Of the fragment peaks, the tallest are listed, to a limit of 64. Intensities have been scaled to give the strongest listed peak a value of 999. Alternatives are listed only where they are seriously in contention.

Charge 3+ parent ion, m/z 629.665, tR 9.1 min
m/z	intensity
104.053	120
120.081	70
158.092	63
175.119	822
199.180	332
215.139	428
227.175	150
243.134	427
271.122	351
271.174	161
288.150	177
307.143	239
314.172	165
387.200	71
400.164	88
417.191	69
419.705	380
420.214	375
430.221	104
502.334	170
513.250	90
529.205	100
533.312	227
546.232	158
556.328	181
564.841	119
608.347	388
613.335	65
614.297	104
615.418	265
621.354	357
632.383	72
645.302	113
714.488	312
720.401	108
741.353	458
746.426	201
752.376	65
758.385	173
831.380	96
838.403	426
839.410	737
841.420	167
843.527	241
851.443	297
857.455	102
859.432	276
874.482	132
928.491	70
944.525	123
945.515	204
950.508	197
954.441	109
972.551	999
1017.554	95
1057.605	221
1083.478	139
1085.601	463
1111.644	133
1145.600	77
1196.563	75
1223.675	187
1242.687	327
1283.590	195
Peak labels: 175.119 y1 +R; 387.200 y3 +PD; 741.353 y6 +PQE; 838.403 y7 +P; 419.705 y7²⁺; 720.401 b7; 851.443 b8 +M; 950.508 b9 +V; 158.092 y1-NH3; 613.335 b12-H2O²⁺; 104.053 Imm-M
Match: VPTHTLAMVVPPQEPDR (high, 90%)
Mods: none | Elemental formula: C83H135N23O25S | Backbone bonds with an ion: 7 of 16 | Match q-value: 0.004

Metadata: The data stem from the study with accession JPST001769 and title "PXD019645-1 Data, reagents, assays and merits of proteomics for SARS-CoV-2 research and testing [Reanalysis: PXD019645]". enzyme=trypsin. The instrument was Orbitrap Fusion Lumos.